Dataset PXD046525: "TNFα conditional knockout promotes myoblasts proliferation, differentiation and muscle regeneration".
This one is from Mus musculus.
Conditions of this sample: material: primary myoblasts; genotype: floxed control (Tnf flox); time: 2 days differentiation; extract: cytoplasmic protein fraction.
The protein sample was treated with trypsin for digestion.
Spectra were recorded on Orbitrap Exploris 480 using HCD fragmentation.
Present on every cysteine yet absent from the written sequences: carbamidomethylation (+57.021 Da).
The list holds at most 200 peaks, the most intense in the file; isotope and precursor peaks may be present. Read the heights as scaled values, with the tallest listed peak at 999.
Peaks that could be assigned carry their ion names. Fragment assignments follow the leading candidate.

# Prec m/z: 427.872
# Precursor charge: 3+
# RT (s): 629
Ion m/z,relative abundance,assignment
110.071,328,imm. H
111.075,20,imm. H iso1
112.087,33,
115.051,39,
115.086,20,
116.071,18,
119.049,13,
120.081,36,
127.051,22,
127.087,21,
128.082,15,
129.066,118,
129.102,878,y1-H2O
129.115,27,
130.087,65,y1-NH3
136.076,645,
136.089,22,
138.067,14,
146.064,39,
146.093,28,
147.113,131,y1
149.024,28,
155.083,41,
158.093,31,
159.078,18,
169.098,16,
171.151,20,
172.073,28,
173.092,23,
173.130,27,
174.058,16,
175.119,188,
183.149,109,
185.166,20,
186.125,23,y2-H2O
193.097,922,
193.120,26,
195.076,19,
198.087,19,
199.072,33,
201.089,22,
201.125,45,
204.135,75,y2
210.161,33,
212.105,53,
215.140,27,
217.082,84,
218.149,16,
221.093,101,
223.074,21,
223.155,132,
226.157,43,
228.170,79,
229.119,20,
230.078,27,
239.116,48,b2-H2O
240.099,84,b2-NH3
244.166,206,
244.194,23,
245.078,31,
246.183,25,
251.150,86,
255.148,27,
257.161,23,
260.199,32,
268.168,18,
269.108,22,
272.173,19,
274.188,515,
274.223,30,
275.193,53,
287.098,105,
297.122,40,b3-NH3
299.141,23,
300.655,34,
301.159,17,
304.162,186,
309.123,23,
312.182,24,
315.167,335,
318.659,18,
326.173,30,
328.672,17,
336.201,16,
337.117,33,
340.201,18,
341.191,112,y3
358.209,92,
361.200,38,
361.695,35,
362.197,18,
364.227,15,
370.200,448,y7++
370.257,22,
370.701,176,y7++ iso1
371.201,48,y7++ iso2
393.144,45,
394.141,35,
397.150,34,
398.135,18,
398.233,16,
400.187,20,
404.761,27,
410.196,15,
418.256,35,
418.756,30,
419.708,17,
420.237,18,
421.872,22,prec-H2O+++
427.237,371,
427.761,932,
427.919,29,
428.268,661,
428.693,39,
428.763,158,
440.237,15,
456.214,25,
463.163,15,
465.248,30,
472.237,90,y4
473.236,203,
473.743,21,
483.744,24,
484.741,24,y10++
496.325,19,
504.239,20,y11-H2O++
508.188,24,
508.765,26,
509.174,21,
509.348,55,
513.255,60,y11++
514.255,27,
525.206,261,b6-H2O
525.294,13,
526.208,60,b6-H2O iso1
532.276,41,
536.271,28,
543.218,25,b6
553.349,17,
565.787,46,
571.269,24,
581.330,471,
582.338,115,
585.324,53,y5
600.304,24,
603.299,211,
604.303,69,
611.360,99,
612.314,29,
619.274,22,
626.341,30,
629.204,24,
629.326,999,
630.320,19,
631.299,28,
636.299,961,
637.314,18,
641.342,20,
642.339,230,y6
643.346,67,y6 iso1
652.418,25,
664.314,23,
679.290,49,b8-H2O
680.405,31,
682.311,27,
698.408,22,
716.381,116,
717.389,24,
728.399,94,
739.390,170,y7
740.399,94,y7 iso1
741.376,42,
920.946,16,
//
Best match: QQGGGDPGLMHGK
How sure: near certain, 99%
Theoretical neutral mass: 1280.5932 Da
Bonds covered: 9 of 12
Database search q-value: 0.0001
Residues whose order the peaks leave open: G4-D6